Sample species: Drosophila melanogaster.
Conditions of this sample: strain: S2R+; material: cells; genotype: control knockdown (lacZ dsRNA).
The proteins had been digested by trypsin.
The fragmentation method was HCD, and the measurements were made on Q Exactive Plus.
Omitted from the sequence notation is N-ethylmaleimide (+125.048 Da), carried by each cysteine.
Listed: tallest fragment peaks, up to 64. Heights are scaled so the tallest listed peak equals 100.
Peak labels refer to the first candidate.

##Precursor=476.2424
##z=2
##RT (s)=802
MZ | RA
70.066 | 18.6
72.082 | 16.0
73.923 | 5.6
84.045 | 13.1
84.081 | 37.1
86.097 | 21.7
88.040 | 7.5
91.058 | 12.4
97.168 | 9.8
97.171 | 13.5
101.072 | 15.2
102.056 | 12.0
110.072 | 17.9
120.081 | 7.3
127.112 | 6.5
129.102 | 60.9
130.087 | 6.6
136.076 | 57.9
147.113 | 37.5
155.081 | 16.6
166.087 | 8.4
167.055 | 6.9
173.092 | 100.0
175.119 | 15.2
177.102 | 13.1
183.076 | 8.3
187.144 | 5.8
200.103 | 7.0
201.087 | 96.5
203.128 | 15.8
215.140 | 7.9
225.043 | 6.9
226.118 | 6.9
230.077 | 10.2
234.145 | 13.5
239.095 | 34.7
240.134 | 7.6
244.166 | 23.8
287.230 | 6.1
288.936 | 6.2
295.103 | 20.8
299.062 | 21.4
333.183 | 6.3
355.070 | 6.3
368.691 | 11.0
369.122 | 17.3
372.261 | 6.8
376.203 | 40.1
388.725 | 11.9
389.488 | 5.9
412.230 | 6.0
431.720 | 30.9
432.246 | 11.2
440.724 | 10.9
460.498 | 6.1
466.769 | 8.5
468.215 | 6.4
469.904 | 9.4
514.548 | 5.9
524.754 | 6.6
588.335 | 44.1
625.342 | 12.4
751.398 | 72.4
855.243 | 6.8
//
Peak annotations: [(70.066, "imm(P)"), (84.045, "imm(E-18)"), (84.081, "imm(K-17)"), (102.056, "imm(E)"), (129.102, "y1-18"), (130.087, "y1-17"), (136.076, "imm(Y)"), (147.113, "y1"), (173.092, "a2"), (183.076, "b2-18"), (201.087, "b2"), (244.166, "y2"), (372.261, "y3"), (376.203, "y6^2+"), (431.720, "y7-18^2+"), (440.724, "y7^2+"), (588.335, "y5"), (751.398, "y6")]
Possible sequences:
1. AEYSEKPK | 99%
Modified residues: none
Molecular formula: C42H66N10O15
Theoretical neutral mass: 950.4709 Da
Share of listed intensity explained: 57%
Backbone bonds with an ion: 6 of 7
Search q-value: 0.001
From protein: LD11307p (Dmel\CG8545, A1Z909)
Precursor neutral mass: 950.470 Da
Order not shown by the fragments: S4-E5